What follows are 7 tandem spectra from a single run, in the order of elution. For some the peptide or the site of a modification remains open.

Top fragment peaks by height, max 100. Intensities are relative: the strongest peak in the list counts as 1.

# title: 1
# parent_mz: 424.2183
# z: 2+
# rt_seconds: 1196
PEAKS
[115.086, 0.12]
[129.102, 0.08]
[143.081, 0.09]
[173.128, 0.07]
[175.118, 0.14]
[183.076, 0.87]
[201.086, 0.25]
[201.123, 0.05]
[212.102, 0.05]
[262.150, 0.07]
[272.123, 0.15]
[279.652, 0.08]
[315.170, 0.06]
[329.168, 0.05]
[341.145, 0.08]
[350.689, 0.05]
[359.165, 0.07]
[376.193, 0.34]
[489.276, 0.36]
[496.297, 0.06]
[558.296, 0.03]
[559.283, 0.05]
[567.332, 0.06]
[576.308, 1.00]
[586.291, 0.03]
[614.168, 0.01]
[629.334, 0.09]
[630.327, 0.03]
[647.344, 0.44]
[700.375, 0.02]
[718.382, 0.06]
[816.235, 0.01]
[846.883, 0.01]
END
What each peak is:
175.118: y(1)
262.150: y(2)
647.344: y(6)
718.382: y(7)
201.086: b(2)
629.334: y(6)-H2O
315.170: y(6)-H2O(2+)
700.375: y(7)-H2O
350.689: y(7)-H2O(2+)
183.076: b(2)-H2O
173.128: int LS-CO
201.123: int LS
Top hit: EAQGLSSR (prob. 35%); EAVFEPR (prob. 35%)
The fragments do not clearly separate these candidates.
Observed mass: 846.422 Da

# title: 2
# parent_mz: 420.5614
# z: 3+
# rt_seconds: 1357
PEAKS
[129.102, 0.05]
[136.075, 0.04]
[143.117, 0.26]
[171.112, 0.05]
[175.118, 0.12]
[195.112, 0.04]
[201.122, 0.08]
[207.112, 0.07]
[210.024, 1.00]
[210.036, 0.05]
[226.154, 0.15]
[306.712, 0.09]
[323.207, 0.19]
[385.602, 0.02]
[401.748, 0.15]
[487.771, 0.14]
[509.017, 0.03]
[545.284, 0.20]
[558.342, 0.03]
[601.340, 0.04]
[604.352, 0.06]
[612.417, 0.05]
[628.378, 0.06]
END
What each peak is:
175.118: y(1)
401.748: y(7)(2+)
487.771: y(9)(2+)
545.284: y(10)(2+)
171.112: b(2)
601.340: y(5)-NH3
143.117: a(2)
Top hit: GLDGDALTVSRR (prob. 90%)
Error: -0.5 ppm; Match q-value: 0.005; Observed mass: 1258.662 Da

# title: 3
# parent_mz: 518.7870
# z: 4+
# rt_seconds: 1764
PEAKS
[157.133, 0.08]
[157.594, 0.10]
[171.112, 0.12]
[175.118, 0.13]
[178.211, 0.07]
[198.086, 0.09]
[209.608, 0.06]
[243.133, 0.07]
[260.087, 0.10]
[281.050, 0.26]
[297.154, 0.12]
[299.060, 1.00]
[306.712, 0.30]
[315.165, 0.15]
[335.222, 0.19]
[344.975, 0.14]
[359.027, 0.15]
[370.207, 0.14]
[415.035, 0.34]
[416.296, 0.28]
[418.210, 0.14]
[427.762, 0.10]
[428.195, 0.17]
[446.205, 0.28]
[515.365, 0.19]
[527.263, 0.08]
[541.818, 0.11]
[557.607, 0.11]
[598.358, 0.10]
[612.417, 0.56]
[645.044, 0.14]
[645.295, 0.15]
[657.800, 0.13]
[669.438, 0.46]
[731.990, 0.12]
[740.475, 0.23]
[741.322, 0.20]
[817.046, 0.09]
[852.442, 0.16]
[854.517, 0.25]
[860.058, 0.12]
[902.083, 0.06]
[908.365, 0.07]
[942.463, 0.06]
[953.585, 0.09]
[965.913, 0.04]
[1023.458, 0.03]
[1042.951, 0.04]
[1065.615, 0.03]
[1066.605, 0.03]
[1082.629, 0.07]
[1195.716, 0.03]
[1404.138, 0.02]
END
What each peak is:
175.118: y(1)
854.517: b(8)
427.762: b(8)(2+)
1082.629: b(10)
541.818: b(10)(2+)
1195.716: b(11)
598.358: b(11)(2+)
Top hit: GSLVLRDLDLLAEM[Oxidation]ARQR (prob. 40%)
Observed mass: 2071.119 Da

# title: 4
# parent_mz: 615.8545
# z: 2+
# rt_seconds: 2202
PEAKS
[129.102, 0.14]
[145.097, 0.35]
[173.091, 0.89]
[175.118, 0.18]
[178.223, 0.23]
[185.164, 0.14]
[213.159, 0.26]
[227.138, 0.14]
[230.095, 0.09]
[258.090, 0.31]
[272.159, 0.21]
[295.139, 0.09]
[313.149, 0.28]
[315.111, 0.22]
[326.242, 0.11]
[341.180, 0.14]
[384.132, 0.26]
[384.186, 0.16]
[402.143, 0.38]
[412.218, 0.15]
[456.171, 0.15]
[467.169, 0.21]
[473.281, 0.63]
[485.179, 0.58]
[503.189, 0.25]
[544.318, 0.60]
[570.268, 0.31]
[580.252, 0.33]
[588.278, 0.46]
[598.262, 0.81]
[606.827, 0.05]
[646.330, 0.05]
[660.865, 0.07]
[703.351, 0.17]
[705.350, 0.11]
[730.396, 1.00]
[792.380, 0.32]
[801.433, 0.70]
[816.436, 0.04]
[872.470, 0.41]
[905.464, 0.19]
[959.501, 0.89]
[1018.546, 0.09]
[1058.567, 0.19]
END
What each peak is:
175.118: y(1)
905.464: y(8)
1018.546: y(9)
213.159: b(2)
326.242: b(3)
872.470: b(8)
185.164: a(2)
Top hit: IVITTQESAIR (prob. 50%)
Observed mass: 1229.694 Da
Probable second peptide in the scan: TAVSAAWAGAGIR (2+, m/z 615.83): b(2) 173.091, b(3) 272.159, y(5) 473.281, y(6) 544.318, y(7) 730.396, y(8) 801.433, y(10) 959.501, y(11) 1058.567

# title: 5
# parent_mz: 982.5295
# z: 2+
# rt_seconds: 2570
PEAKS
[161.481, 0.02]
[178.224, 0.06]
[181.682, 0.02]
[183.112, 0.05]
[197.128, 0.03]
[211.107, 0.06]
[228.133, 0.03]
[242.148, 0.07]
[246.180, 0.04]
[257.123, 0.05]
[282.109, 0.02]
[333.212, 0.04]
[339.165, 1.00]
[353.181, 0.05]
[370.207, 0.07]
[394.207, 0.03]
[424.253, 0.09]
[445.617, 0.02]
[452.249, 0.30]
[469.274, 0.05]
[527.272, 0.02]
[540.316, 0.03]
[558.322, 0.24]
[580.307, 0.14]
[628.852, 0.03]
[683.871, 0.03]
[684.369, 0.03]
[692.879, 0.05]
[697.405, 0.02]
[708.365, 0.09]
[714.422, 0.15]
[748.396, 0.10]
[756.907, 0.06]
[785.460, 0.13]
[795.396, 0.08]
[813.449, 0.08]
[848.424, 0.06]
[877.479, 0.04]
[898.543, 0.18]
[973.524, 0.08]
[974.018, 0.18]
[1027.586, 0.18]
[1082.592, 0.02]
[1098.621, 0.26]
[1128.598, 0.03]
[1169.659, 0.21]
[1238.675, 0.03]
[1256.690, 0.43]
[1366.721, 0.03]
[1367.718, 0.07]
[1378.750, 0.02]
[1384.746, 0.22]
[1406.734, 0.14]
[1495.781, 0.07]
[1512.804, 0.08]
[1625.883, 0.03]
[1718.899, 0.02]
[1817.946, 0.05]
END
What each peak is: none
Top hit: no peptide assigned
Observed mass: 1963.044 Da

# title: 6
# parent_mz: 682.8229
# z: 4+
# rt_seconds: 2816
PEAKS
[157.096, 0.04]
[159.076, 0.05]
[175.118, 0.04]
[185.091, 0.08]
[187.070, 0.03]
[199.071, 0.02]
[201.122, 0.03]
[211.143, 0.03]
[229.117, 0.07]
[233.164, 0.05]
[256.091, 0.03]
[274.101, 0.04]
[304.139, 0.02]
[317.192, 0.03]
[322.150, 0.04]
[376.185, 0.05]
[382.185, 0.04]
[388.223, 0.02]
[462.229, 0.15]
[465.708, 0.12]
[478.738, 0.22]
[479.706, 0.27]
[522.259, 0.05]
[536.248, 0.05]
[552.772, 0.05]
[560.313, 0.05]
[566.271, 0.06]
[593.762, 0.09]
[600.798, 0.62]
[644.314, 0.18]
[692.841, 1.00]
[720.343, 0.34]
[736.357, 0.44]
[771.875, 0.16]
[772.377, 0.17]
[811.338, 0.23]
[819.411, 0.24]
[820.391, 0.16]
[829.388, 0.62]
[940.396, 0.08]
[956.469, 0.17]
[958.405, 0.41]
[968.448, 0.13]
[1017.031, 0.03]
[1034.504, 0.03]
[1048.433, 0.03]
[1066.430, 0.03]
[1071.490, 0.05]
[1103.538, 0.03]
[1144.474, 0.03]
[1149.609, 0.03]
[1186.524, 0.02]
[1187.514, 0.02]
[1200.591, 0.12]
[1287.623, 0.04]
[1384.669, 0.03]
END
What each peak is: none
Top hit: none found
Observed mass: 2727.262 Da

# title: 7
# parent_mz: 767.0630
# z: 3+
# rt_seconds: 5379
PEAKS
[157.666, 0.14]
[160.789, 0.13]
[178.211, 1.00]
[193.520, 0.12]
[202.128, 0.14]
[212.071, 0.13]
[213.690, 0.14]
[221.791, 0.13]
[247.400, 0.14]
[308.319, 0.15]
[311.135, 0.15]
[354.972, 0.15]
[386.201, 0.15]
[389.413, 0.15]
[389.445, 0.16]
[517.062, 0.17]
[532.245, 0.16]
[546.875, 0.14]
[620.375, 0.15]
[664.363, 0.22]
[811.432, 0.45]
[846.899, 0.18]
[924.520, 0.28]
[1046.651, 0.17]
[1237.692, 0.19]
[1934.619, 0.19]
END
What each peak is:
664.363: y(5)
811.432: y(6)
924.520: y(7)
386.201: y(3)-H2O
Top hit: IMDGSFANQVLAQIFLFEQK (prob. 60%)
Observed mass: 2298.167 Da

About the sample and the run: Protease: trypsin. Instrument and fragmentation method: Orbitrap Fusion Lumos, HCD.